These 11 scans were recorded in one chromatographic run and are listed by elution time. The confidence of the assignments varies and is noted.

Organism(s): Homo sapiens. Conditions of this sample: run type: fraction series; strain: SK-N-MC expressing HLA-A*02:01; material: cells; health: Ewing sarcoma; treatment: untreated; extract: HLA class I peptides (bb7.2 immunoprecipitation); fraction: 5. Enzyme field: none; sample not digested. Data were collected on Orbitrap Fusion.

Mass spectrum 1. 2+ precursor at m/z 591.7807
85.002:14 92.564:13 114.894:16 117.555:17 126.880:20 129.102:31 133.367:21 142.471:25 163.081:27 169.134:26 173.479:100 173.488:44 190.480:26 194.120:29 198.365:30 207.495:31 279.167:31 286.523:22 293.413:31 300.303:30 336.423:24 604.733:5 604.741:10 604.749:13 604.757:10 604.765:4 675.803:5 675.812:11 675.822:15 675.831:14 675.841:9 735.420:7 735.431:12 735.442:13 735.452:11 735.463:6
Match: no reliable match

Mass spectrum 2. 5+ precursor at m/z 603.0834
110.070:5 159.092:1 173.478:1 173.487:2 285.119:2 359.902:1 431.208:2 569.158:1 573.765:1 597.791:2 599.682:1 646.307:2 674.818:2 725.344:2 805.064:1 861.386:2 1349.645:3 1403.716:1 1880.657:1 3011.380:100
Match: no reliable match

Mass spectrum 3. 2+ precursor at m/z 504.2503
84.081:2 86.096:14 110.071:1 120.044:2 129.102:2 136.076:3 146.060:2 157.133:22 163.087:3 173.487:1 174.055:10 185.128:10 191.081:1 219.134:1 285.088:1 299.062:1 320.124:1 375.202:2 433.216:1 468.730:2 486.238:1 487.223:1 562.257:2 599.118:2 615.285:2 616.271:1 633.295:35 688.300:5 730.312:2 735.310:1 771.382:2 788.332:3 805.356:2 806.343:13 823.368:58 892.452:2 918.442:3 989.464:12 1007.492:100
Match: unassigned

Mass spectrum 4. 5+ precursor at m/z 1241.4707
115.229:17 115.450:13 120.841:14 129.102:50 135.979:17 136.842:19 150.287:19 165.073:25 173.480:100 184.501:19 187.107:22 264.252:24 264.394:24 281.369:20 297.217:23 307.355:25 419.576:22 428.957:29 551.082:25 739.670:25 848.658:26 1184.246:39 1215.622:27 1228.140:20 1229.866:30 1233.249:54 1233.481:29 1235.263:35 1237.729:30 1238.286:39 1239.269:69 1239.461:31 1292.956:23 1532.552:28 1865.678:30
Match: none found

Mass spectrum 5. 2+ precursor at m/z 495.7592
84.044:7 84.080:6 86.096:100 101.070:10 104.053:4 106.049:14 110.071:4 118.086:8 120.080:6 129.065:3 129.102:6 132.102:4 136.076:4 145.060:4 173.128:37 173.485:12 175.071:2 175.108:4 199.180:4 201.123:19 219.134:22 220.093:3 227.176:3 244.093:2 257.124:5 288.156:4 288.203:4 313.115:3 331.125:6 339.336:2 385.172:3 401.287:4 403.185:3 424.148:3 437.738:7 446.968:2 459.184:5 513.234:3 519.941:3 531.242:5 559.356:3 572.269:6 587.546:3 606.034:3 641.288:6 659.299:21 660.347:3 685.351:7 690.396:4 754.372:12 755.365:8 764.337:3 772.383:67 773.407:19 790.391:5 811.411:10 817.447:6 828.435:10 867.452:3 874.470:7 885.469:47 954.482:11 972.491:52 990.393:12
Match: SLSDQQILS 98%
Order not fixed by the main ion series: S1-L2
Peak identities:
84.044,immonium Q-NH3
86.096,immonium L/I
101.070,immonium Q
106.049,y1
173.128,a2
199.180,int. IL-CO
201.123,b2
219.134,y2
227.176,int. IL
244.093,int. DQ
257.124,int. QQ
288.156,b3
313.115,int. SDQ-H2O
331.125,int. SDQ
385.172,b4-H2O
403.185,b4
459.184,int. SDQQ
513.234,b5-H2O
531.242,b5
641.288,b6-H2O
659.299,b6
685.351,y6-H2O
754.372,b7-H2O
772.383,b7
790.391,y7
867.452,b8-H2O
885.469,b8

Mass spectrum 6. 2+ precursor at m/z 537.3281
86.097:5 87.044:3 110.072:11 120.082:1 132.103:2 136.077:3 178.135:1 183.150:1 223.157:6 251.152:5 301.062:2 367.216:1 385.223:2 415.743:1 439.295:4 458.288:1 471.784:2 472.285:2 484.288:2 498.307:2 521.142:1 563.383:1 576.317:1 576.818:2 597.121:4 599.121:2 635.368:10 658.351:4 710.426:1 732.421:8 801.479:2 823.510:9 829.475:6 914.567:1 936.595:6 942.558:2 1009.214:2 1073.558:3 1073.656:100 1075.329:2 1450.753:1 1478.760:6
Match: HLLDVKVHL 45%; alternatively HLLQTVLHI 25%; alternatively none of these 30%
More than one sequence is compatible with the scan.
Peak identities, taking the likeliest candidate:
86.097,immonium L/I
110.072,immonium H
132.103,y1
223.157,a2
251.152,b2
471.784,b8^2+
710.426,y6
823.510,y7
914.567,a8
936.595,y8
942.558,b8
1073.656,precursor

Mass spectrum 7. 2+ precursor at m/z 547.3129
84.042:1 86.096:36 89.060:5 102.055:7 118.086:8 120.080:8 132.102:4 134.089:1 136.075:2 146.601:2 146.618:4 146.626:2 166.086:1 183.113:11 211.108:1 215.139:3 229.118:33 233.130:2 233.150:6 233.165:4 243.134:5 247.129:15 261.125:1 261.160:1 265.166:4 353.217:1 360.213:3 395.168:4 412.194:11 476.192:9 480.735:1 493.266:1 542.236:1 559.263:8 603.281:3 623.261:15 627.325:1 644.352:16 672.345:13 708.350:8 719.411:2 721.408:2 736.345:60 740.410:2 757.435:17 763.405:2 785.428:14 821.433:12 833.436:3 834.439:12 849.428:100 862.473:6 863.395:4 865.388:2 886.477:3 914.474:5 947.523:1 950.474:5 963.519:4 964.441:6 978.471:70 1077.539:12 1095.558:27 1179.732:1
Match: not identified

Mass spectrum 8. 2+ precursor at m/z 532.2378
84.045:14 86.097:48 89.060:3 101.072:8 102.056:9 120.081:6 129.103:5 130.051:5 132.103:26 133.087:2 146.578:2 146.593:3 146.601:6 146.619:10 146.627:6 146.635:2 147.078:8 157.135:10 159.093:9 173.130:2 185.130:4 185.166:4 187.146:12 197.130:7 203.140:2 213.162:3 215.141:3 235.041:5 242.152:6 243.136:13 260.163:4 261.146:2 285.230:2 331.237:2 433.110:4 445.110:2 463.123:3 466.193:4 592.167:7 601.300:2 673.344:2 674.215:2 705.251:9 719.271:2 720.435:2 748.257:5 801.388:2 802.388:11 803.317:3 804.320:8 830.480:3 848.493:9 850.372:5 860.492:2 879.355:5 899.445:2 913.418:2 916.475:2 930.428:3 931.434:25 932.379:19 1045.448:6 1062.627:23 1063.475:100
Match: no peptide assigned

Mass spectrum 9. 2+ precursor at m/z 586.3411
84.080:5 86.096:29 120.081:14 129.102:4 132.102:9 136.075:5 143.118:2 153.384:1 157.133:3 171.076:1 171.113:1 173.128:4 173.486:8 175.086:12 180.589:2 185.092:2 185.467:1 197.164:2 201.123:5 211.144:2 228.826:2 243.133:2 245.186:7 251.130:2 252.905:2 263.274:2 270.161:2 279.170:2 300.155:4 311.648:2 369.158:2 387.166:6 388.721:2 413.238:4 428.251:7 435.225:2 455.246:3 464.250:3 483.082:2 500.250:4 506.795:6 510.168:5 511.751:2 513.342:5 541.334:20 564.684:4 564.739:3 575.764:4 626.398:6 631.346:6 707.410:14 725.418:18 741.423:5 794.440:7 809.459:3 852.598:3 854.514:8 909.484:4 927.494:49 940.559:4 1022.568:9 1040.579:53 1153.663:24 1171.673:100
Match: TVNLLAEWLI 95%
Order not fixed by the main ion series: T1-V2, N3-L4, A6-W8
Peak identities:
86.096,immonium L/I
132.102,y1
173.128,a2
201.123,b2
245.186,y2
369.158,int. AEW-H2O
387.166,int. AEW
428.251,b4
500.250,int. LAEW
513.342,a5
541.334,b5
631.346,y5
909.484,b8-H2O
927.494,b8
1022.568,b9-H2O
1040.579,b9
1171.673,precursor

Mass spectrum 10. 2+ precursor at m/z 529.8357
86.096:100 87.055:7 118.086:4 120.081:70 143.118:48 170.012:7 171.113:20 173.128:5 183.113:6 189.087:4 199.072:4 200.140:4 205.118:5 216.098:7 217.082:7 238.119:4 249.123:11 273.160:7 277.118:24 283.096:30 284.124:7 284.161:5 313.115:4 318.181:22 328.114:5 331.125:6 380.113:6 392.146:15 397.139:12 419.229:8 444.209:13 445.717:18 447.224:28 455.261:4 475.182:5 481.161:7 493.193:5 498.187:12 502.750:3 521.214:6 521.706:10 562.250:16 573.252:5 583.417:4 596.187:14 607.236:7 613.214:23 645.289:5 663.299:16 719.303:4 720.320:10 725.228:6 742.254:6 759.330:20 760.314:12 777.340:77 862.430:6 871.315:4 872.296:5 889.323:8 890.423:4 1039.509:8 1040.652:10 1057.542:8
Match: unassigned

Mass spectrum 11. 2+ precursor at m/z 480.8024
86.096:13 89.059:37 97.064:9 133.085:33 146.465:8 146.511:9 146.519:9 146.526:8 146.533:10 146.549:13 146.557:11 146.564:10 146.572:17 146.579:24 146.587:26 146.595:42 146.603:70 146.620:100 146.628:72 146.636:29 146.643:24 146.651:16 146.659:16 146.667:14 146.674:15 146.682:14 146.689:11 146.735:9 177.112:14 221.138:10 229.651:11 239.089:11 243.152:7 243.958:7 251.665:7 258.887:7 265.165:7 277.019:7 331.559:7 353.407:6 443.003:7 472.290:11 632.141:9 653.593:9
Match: no peptide assigned